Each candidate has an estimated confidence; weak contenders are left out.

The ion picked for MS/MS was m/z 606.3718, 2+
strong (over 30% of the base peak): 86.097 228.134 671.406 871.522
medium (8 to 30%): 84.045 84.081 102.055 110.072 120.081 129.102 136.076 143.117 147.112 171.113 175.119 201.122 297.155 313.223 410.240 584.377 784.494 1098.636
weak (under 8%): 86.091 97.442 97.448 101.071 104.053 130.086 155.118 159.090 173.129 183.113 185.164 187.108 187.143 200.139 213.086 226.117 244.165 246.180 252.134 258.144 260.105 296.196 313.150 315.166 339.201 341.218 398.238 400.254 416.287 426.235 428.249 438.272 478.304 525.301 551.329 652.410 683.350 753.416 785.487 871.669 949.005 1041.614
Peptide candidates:
1. LGGLSISPAGIVK (confidence 99%)
Modifications: none | Share of listed intensity explained: 73% | Order taken from the database: P8-A9, G10-I11
Ion assignments:
mz,ion
84.081,immonium K-NH3
86.097,immonium L/I
129.102,y1-H2O
130.086,y1-NH3
143.117,a2
147.112,y1
171.113,b2
173.129,internal LS-CO
183.113,internal LS-H2O
200.139,a3
201.122,internal LS
226.117,internal PAG
228.134,b3
246.180,y2
258.144,internal GLS
313.150,internal SPAG
313.223,a4
315.166,internal GGLS
339.201,internal PAGI
341.218,b4
400.254,a5
410.240,b5-H2O
416.287,y4
428.249,b5
438.272,internal PAGIV
584.377,y6
671.406,y7
784.494,y8
871.522,y9
1041.614,y11
1098.636,y12

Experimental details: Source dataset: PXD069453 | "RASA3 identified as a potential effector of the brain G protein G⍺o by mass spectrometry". Source species: Mus musculus. Sample details: material: whole brain lysate immunoprecipitate; treatment: anti-Gαo IP, GTPγS; dose: 100 µM nucleotide; extract: gel plug in-gel tryptic digest. Proteins were proteolysed with trypsin. MS2 spectra: HCD, acquired on Q Exactive Plus.